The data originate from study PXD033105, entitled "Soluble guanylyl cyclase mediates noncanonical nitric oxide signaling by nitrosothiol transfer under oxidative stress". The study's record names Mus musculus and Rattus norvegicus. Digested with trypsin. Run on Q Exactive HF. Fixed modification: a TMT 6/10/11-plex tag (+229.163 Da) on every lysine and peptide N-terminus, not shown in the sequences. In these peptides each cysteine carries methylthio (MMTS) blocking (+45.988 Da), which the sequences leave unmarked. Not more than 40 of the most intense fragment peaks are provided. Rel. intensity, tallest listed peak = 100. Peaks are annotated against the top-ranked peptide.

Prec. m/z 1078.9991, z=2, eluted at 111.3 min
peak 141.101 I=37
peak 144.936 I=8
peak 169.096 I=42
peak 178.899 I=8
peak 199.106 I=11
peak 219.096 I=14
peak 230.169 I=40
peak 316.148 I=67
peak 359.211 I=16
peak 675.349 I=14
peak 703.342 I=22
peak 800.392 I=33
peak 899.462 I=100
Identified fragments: 219.096 is y2 +AE; 316.148 is y3 +P; 359.211 is b1 +E; 703.342 is b5; 800.392 is b6 +P; 899.462 is b7 +V; 675.349 is a5; 141.101 is internal AP-CO; 169.096 is internal AP; 230.169 is whole tag
Putative peptide: EAGSEPVPEQESTEAAPAE [high, 90%]
PTMs: only the fixed ones
Chemical formula: C87[13C]4H142N21[15N]O38
Explained intensity: 93%
Bonds covered: 6 of 18
Neutral mass: 2155.984 Da